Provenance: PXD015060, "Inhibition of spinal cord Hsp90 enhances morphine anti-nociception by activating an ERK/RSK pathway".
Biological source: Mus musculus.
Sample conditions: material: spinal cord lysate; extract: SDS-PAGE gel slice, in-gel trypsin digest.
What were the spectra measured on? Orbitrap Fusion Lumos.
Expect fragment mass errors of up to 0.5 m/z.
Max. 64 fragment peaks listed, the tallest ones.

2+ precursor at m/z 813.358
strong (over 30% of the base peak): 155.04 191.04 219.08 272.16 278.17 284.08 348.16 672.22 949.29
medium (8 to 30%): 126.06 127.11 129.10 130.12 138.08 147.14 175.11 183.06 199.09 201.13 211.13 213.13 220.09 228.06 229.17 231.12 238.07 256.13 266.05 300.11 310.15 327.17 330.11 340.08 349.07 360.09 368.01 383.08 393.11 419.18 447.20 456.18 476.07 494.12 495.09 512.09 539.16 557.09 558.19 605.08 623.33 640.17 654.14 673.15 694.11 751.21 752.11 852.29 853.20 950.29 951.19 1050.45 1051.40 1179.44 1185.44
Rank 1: M[+15.9949]AEVETPTGAETDMK
Conf.: very high
PTMs: oxidation on M1 | Calculated monoisotopic mass: 1624.6960 Da | Bonds covered: 12 of 14 | Protein match: Transmembrane protein 222 (Tmem222, Q8BVA2) | Residues: 21-35 | Measured neutral mass: 1624.701 Da
Interpreted peaks:
| m/z | ion |
|---|---|
| 129.10 | y1-H2O |
| 147.14 | y1 |
| 191.04 | a2 |
| 201.13 | b2-H2O |
| 219.08 | b2 |
| 278.17 | y2 |
| 330.11 | b3-H2O |
| 348.16 | b3 |
| 393.11 | y3 |
| 419.18 | a4 |
| 447.20 | b4 |
| 494.12 | y4 |
| 623.33 | y5 |
| 751.21 | y7 |
| 752.11 | y7 iso1 |
| 852.29 | y8 |
| 949.29 | y9 |
| 950.29 | y9 iso1 |
| 1050.45 | y10 |
| 1051.40 | y10 iso1 |
| 1179.44 | y11 |